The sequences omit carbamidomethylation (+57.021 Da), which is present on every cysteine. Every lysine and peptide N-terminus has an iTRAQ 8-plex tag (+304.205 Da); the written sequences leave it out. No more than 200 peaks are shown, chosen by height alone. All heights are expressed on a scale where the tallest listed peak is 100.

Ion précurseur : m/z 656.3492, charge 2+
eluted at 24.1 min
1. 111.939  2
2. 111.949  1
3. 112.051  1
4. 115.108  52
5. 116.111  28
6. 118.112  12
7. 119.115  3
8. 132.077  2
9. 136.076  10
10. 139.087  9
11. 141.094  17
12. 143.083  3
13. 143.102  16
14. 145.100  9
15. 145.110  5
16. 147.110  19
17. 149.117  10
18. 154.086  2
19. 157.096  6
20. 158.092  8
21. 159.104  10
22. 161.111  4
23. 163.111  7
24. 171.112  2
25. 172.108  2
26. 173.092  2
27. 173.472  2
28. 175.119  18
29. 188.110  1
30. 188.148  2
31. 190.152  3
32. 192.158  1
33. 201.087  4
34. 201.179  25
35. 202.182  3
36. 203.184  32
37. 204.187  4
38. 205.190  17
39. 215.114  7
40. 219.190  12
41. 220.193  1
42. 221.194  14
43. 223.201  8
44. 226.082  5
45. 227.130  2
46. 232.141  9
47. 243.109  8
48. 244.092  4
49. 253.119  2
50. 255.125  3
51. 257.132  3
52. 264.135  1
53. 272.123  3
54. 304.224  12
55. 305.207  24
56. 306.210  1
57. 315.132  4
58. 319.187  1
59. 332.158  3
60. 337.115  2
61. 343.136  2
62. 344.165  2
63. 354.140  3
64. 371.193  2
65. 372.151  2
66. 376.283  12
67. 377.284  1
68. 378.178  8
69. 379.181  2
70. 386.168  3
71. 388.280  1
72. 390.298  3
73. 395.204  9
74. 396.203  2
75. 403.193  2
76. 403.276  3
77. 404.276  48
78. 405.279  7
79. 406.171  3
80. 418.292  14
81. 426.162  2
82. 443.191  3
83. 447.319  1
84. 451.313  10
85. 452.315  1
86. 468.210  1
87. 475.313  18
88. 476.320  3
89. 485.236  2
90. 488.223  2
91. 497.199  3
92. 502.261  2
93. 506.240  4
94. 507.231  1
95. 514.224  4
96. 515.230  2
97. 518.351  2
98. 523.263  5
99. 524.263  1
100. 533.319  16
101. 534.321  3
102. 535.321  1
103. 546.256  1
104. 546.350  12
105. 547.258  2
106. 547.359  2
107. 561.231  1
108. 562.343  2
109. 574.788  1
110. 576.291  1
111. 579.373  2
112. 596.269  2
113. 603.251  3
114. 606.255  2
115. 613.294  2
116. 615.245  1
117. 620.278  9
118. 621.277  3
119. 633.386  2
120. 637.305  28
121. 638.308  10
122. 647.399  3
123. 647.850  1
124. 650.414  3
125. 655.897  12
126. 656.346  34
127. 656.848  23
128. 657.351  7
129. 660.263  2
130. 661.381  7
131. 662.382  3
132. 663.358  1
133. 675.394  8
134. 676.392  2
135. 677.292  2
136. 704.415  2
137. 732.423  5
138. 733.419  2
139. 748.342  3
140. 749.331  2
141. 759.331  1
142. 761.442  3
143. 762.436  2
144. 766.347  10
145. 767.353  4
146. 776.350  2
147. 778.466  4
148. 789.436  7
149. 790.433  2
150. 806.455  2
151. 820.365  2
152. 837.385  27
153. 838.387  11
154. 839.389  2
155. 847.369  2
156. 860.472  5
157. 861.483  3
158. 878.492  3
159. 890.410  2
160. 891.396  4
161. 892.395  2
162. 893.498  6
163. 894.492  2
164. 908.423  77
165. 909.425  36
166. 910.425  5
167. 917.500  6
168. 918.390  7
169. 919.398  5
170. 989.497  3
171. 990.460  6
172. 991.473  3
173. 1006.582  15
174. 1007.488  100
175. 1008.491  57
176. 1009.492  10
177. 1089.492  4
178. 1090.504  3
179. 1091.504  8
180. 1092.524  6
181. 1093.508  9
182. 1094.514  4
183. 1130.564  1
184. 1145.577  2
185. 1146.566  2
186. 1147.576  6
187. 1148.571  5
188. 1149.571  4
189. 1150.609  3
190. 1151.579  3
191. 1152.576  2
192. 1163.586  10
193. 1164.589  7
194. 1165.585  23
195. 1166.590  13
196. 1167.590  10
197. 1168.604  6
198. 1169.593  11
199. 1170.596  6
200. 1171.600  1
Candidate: VAAENQYGR (confident)
Modified residues: only the fixed ones; Theoretical neutral mass: 1310.6886 Da; Precursor error: -3.6 ppm; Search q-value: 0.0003; Order not shown by the fragments: none
Fragment ions: 115.108 is tag reporter; 116.111 is tag reporter; 118.112 is tag reporter; 119.115 is tag reporter; 136.076 is immonium Y; 158.092 is y1-NH3; 175.119 is y1; 215.114 is y2-NH3; 232.141 is y2; 272.123 is internal AAE; 315.132 is internal AEN; 354.140 is internal ENQ-H2O; 372.151 is internal ENQ; 376.283 is a1; 377.284 is a1 iso1; 378.178 is y3-NH3; 379.181 is y3-NH3 iso1; 386.168 is internal AAEN; 395.204 is y3; 396.203 is y3 iso1; 406.171 is internal NQY; 443.191 is internal AENQ; 447.319 is a2; 475.313 is b2; 476.320 is b2 iso1; 506.240 is y4-NH3; 523.263 is y4; 524.263 is y4 iso1; 546.350 is b3; 547.359 is b3 iso1; 620.278 is y5-NH3; 621.277 is y5-NH3 iso1; 637.305 is y5; 638.308 is y5 iso1; 647.399 is a4; 675.394 is b4; 676.392 is b4 iso1; 748.342 is y6-H2O; 761.442 is a5; 766.347 is y6; 767.353 is y6 iso1; 789.436 is b5; 790.433 is b5 iso1; 820.365 is y7-NH3; 837.385 is y7; 838.387 is y7 iso1; 839.389 is y7 iso2; 890.410 is y8-H2O; 891.396 is y8-NH3; 892.395 is y8-NH3 iso1; 908.423 is y8; 909.425 is y8 iso1; 910.425 is y8 iso2; 917.500 is b6

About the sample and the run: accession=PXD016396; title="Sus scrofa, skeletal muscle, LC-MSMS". Origin (species): Sus scrofa domesticus. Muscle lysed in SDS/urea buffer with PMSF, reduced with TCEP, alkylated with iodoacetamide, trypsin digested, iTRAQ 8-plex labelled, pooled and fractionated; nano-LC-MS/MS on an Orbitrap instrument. Recorded for this sample: run type: fraction series; strain: Duroc x Landrace x Large White crossbred; material: longissimus dorsi skeletal muscle; multiplexed diets: control (1.31% lysine), lysine deficiency (0.83% lysine), lysine rescue, pooled reference; fraction: 8. Digestion: trypsin. How were the spectra acquired? On Orbitrap Fusion, using HCD.